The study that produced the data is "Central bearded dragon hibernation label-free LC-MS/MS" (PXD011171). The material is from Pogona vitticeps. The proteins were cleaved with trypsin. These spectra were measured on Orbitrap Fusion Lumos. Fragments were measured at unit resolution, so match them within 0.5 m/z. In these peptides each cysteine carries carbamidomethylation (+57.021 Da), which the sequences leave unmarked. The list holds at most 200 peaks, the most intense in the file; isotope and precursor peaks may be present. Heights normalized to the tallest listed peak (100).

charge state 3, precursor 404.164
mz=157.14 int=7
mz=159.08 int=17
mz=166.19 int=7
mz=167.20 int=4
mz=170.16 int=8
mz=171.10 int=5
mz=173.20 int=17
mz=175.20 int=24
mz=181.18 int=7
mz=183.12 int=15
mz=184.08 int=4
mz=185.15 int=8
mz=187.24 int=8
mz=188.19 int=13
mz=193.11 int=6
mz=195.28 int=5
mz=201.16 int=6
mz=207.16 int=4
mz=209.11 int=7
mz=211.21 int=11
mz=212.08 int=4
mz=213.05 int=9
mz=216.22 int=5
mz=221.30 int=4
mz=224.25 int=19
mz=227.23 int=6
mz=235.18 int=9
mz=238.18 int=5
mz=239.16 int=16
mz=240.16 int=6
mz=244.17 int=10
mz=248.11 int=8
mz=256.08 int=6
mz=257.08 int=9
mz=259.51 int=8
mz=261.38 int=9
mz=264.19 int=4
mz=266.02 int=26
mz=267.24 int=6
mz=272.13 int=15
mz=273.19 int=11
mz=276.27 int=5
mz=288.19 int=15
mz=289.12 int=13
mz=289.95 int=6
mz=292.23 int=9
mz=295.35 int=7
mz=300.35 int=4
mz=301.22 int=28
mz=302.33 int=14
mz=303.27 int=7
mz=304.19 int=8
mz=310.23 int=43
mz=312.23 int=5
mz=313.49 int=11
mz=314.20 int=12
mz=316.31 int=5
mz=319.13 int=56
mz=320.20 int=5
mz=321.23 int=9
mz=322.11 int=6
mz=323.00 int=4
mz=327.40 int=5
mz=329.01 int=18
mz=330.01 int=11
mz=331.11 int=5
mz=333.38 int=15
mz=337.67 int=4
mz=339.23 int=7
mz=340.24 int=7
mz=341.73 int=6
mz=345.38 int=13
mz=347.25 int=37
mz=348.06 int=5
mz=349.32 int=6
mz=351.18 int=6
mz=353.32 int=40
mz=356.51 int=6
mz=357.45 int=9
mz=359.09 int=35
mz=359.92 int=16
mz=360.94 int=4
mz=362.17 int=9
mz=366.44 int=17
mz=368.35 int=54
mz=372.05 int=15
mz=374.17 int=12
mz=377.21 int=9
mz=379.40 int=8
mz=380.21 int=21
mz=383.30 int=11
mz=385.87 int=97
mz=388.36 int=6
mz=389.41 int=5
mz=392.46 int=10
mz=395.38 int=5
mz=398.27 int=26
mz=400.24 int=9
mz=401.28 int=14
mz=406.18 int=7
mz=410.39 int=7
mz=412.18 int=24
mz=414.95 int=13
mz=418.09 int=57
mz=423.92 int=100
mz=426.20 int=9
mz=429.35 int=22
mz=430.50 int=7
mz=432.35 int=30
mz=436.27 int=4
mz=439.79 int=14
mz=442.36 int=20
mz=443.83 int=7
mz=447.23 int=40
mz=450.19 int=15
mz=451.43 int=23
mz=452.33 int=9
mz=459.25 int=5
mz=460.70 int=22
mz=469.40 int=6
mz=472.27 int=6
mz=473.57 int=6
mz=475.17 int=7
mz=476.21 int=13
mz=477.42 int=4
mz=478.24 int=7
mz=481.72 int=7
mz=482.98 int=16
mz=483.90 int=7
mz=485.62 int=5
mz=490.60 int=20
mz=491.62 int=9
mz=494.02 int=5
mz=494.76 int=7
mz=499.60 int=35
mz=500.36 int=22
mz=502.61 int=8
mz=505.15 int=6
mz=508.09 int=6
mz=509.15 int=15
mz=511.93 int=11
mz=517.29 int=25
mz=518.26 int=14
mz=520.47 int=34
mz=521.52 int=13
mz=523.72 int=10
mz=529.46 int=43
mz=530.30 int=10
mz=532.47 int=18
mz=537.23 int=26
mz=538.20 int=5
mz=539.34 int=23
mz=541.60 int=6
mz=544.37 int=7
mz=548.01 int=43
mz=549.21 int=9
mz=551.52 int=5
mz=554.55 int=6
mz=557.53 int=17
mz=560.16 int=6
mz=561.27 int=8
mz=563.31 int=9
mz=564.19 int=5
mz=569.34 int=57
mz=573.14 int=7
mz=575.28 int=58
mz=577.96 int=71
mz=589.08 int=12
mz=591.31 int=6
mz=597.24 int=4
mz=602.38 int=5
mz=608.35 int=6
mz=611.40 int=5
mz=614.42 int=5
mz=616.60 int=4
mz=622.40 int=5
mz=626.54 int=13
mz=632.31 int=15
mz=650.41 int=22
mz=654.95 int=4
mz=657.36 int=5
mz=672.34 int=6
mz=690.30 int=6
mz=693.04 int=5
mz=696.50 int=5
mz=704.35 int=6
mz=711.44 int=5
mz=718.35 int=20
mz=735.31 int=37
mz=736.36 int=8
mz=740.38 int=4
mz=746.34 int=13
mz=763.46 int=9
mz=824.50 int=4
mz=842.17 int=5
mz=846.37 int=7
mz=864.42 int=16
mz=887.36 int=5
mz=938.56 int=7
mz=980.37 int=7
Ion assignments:
- y2 +YK, 310.23
- y3 +H, 447.23
- y5 +GA, 575.28
- y5(2+), 288.19
- y6 +C, 735.31
- y6(2+), 368.35
- y7 +E, 864.42
- b3 +CWE, 476.21
- b5(2+) +CG, 347.25
- b7(2+) +AH, 451.43
- W immonium, 159.08
- y6 M+1, 736.36
Proposed peptide: CWECGAHYK (confidence 0.99)
PTMs: only the fixed ones | Chemical formula: C52H71N15O15S2 | Intensity explained: 13% | Bonds covered: 6 of 8 | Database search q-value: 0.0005 | Stretches of unproven order: C1-W2, Y8-K9